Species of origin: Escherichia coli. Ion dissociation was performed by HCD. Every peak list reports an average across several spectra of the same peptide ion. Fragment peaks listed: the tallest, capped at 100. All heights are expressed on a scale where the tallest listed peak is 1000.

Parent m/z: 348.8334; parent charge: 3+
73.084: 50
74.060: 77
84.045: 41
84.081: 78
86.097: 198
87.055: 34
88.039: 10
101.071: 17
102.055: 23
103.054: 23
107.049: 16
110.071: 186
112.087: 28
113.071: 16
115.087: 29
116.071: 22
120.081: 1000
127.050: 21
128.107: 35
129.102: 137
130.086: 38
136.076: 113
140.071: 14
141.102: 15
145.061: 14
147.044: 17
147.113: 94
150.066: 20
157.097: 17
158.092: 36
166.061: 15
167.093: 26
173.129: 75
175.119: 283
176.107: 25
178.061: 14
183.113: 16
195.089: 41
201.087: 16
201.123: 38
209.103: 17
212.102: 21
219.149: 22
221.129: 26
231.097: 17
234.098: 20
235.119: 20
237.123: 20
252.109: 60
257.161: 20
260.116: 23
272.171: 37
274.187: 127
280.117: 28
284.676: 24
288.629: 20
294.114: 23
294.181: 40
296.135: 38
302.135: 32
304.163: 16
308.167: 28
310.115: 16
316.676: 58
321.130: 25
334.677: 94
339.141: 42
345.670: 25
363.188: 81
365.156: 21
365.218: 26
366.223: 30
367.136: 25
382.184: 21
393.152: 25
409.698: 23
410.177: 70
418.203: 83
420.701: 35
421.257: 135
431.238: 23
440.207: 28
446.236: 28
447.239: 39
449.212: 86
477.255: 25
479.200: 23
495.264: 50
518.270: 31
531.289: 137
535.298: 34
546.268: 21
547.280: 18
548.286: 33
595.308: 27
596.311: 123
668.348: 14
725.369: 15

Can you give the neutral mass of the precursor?
Taking the proton mass 1.00728 off the m/z and then multiplying by 3 gives 1043.478 Da.

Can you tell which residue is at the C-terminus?
R, arginine.

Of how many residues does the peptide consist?
Residue count: 9.

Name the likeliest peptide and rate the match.
FGDGHLNER
Chance of being right: 0.99
Runners-up: nothing close

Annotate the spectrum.
84.045 → Imm-E-H2O
86.097 → Imm-L/I
87.055 → Imm-N
88.039 → Imm-D
102.055 → Imm-E
110.071 → Imm-H
112.087 → Imm-R-NH3
120.081 → Imm-F
158.092 → y1-NH3
167.093 → GH-CO internal
175.119 → y1
195.089 → GH internal
304.163 → y2
308.167 → GHL internal
310.115 → DGH internal
334.677 → y5^2+
363.188 → y6^2+
367.136 → GDGH internal
418.203 → y3
420.701 → y7^2+
440.207 → y8-H2O^2+
449.212 → y8^2+
531.289 → y4
668.348 → y5
725.369 → y6